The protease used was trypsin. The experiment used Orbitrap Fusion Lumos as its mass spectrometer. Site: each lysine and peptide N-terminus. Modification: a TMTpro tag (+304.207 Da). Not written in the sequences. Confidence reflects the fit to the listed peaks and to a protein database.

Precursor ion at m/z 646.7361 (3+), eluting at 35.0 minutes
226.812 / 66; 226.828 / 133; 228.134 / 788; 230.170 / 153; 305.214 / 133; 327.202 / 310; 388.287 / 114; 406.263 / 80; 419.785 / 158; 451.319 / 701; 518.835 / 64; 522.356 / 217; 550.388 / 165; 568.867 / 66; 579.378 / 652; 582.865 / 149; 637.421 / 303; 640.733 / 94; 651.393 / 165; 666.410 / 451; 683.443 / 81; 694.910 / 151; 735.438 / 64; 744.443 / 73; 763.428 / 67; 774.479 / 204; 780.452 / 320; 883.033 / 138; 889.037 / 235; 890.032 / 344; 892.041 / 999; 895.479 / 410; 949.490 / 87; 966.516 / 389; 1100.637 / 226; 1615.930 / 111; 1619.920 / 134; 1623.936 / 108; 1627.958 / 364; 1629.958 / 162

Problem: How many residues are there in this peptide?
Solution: Peptide length = 9 residues.

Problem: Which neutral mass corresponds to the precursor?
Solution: Using (m/z − 1.00728) × 3, the mass is 1937.186 Da.

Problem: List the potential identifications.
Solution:
  TKPTQHSVK, probability 99%

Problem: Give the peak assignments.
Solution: whole tag at 305.21, b1 at 406.26, b2^2 at 419.79, y1 at 451.32, b4^2 at 518.84, y2 at 550.39, b5^2 at 582.87, y3 at 637.42, precursor-H2O^3 at 640.73, b6^2 at 651.39, b7^2 at 694.91, b8-H2O^2 at 735.44, b8^2 at 744.44, y4 at 774.48, y7 at 1100.64

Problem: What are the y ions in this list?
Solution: y1, y2, y3, y4 and y7.